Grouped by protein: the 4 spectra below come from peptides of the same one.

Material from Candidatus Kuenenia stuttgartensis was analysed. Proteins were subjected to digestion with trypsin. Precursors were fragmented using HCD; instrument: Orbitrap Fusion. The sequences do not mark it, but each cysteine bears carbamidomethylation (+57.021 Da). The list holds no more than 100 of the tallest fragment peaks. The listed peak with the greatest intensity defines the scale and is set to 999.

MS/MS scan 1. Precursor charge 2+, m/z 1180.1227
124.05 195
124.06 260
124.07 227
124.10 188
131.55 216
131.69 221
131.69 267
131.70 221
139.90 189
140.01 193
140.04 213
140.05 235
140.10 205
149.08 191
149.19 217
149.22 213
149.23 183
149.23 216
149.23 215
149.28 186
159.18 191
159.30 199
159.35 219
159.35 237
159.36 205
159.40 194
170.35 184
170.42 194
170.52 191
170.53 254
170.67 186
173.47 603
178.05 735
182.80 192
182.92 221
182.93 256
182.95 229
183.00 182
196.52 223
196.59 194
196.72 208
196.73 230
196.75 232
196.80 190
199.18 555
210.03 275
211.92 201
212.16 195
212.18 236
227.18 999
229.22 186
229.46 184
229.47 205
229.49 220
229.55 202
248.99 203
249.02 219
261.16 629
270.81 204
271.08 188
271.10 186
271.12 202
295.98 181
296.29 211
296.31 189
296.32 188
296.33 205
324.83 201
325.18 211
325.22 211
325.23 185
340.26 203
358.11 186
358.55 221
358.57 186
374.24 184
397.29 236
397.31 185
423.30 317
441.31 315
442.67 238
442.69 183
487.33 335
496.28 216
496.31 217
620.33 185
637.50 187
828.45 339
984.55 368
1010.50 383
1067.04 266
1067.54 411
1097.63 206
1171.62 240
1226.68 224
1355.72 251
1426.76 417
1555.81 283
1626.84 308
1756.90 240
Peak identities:
261.16  y2 +NK
374.24  y3 +I
487.33  y4 +I
828.45  y7 +PED
984.55  y8 +R
1097.63  y9 +I
1226.68  y10 +E
1355.72  y11 +E
1426.76  y12 +A
1555.81  y13 +E
1626.84  y14 +A
1010.50  y17^2 +TYE
1067.04  y18^2 +I
227.18  b2 +II
340.26  b3 +I
441.31  b4 +T
423.30  b4-18
199.18  a2
1171.62  parent-17^2
1067.54  y18^2 13C
Likeliest peptide: IIITYEAEAEEIRPEDIINK
Assignment confidence: high, 99%

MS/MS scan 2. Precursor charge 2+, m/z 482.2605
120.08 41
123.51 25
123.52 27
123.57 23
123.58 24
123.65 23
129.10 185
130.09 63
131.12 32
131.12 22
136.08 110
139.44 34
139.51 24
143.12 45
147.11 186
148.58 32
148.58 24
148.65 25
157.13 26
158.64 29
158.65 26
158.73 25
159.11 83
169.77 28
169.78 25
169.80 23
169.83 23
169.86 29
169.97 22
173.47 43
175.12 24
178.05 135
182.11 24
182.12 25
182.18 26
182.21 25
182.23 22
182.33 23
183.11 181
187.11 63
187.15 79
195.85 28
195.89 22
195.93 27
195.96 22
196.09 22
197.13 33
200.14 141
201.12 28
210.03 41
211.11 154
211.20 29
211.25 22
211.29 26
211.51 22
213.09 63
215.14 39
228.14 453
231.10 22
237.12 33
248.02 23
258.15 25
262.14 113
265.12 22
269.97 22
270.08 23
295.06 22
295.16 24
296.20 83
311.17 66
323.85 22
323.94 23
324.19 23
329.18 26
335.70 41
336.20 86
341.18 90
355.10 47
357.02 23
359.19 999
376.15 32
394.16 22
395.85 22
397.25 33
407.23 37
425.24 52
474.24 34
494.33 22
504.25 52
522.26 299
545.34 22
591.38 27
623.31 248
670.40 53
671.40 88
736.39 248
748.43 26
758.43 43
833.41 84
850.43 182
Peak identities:
147.11  y1 +K
262.14  y2 +D
359.19  y3 +P
522.26  y4 +Y
623.31  y5 +T
736.39  y6 +I
850.43  y7 +N
228.14  b2 +LN
129.10  y1-18
130.09  y1-17
341.18  y3-18
504.25  y4-18
833.41  y7-17
211.11  b2-17
324.19  b3-17
425.24  b4-17
200.14  a2
187.15  internal IT-28
197.13  internal IT-18
213.09  internal PD
215.14  internal IT
237.12  internal TY-28
265.12  internal TY
311.17  internal NIT-18
329.18  internal NIT
376.15  internal YPD
136.08  imm(Y)
Likeliest peptide: LNITYPDK
Assignment confidence: high, 99%

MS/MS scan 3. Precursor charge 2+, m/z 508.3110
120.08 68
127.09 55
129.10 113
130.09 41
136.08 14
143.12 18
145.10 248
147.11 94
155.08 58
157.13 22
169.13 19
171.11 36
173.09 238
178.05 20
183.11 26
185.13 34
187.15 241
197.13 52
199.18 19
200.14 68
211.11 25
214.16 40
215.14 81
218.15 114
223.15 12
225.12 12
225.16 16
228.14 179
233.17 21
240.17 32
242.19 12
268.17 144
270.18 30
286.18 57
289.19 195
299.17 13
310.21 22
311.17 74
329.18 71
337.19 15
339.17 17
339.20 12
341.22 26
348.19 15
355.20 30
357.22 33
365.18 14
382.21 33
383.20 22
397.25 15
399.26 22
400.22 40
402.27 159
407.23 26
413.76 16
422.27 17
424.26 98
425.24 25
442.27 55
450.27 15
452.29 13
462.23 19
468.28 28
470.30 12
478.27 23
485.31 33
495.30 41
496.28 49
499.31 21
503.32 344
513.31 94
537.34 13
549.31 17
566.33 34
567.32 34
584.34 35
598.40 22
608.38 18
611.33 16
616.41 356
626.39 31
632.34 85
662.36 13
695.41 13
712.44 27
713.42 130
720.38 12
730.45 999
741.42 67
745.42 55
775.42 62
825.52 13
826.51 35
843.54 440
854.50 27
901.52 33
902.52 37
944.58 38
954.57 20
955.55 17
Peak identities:
147.11  y1 +K
218.15  y2 +A
289.19  y3 +A
402.27  y4 +L
503.32  y5 +T
616.41  y6 +L
730.45  y7 +N
843.54  y8 +I
422.27  y8^2
944.58  y9 +T
173.09  b2 +AT
286.18  b3 +I
400.22  b4 +N
513.31  b5 +L
129.10  y1-18
130.09  y1-17
200.14  y2-18
485.31  y5-18
598.40  y6-18
712.44  y7-18
713.42  y7-17
357.22  y7-17^2
825.52  y8-18
826.51  y8-17
413.76  y8-17^2
155.08  b2-18
268.17  b3-18
382.21  b4-18
383.20  b4-17
495.30  b5-18
496.28  b5-17
145.10  a2
499.31  parent-18^2
157.13  internal LA-28
185.13  internal LA
187.15  internal TI-28
197.13  internal TI-18
215.14  internal TI
228.14  internal IN
311.17  internal TIN-18
329.18  internal TIN
341.22  internal INL
399.26  internal LTLA
442.27  internal TINL
Likeliest peptide: ATINLTLAAK
Assignment confidence: high, 99%
Another precursor seems to contribute: IGVLGLNGSGK (2+, m/z 507.80): b2 171.11, b3 270.18, y4 348.19, y5 462.23, y7 632.34, y8 745.42, y10 901.52

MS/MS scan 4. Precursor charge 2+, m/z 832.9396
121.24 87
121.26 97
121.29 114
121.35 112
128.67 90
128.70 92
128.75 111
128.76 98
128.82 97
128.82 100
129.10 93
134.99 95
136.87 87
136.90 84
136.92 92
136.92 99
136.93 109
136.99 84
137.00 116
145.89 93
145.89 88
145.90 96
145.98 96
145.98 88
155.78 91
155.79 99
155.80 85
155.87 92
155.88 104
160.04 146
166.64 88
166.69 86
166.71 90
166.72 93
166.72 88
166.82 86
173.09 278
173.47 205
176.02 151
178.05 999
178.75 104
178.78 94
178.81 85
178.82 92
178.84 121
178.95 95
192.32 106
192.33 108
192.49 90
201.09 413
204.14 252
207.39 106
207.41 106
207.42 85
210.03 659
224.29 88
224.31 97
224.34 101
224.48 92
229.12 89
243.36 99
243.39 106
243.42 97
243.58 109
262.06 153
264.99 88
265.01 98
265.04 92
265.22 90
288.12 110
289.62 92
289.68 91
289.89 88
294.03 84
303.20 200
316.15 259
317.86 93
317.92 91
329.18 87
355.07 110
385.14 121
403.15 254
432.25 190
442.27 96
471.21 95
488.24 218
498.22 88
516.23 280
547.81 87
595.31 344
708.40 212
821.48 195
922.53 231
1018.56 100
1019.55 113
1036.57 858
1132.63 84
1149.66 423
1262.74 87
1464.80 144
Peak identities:
204.14  y2 +GK
303.20  y3 +V
432.25  y4 +E
595.31  y5 +Y
708.40  y6 +L
821.48  y7 +L
922.53  y8 +T
1036.57  y9 +N
1149.66  y10 +I
1262.74  y11 +L
1464.80  y13 +SD
201.09  b2 +AE
288.12  b3 +S
403.15  b4 +D
516.23  b5 +L
129.10  y1-18
1018.56  y9-18
1019.55  y9-17
1132.63  y10-17
385.14  b4-18
498.22  b5-18
173.09  a2
488.24  a5
316.15  internal SDL
329.18  internal INT
442.27  internal LINT
Likeliest peptide: AESDLINTLLYEVGK
Assignment confidence: high, 99%

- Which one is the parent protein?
  MoxR-like ATPase in aerotolerance operon (KsCSTR_19160, Q1Q2G9, Kuenenia stuttgartiensis).

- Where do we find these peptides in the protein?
  AESDLINTLLYEVGK (14-28), LNITYPDK (181-188), ATINLTLAAK (265-274), IIITYEAEAEEIRPEDIINK (302-321).

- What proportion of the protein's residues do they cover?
  Residue count: 53 covered of 329 total (16%).